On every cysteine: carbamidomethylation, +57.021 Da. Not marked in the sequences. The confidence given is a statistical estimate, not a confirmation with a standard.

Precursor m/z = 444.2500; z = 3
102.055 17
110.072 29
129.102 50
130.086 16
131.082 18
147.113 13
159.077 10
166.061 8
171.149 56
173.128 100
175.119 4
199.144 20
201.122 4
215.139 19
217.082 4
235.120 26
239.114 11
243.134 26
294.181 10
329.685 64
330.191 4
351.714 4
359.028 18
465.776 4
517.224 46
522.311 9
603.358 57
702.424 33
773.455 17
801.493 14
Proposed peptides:
1) ASELEVVGSVGKR | confident
Calculated monoisotopic mass: 1329.7252 Da | Error: +2.2 ppm | Explained intensity: 24% | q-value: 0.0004 | Taxon: Pseudomonas putida | Order not shown by the fragments: A1-S2, G8-K12
Ion assignments:
- 102.055: immonium E
- 131.082: a2
- 159.077: b2
- 175.119: y1
- 351.714: y7^2+
- 465.776: y9^2+
- 522.311: y10^2+
- 603.358: y6
- 702.424: y7
- 801.493: y8

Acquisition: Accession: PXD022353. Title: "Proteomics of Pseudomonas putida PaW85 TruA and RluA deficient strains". The sample under study is from Pseudomonas putida KT2440. Recorded for this sample: strain: PaW85 (KT2440 isogenic); material: whole cells; genotype: truA deletion; medium: M9 glucose + casamino acids; time: mid-log phase. Digestion of the proteins employed trypsin. The instrument in this experiment was LTQ Orbitrap XL.